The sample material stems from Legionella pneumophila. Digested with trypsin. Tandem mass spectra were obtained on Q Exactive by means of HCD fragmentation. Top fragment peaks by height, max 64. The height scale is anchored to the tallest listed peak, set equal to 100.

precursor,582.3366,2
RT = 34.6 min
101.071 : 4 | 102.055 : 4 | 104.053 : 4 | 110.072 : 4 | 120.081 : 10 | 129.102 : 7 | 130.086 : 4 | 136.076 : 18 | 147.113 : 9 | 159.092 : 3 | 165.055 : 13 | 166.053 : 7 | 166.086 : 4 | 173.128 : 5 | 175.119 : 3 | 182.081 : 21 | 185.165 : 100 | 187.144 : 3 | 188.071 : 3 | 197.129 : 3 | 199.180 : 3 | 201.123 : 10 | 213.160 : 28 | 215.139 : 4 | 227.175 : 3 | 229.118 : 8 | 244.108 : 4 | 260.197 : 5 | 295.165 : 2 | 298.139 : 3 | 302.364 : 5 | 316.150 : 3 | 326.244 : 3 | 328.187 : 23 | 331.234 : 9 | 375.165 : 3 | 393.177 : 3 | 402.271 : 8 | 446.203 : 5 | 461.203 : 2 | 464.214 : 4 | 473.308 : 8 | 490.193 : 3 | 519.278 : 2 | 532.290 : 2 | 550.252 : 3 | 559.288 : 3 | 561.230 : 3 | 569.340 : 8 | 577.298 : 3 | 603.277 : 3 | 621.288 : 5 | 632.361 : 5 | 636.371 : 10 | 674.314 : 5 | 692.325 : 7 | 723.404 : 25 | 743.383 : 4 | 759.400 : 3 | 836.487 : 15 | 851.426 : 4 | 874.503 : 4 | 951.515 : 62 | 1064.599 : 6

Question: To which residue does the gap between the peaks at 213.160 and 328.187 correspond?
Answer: The gap comes to 115.027. The residue that fits is aspartate (D), residue mass 115.027.

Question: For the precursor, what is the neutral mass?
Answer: Neutral mass = 2 × (m/z − 1.00728) = 1162.659 Da.

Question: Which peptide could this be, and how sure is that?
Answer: {"VIDLSYAAALK": "99%"}

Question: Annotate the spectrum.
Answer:
y1-H2O 129.102
y1-NH3 130.086
Y immonium 136.076
y1 147.113
internal LS-CO 173.128
a2 185.165
internal LS 201.123
b2 213.160
internal ID 229.118
y2 260.197
internal DLS-H2O 298.139
internal DLS 316.150
b3 328.187
y3 331.234
internal SYAA 393.177
y4 402.271
y5 473.308
y6 636.371
y7 723.404
y8 836.487
y9 951.515
y10 1064.599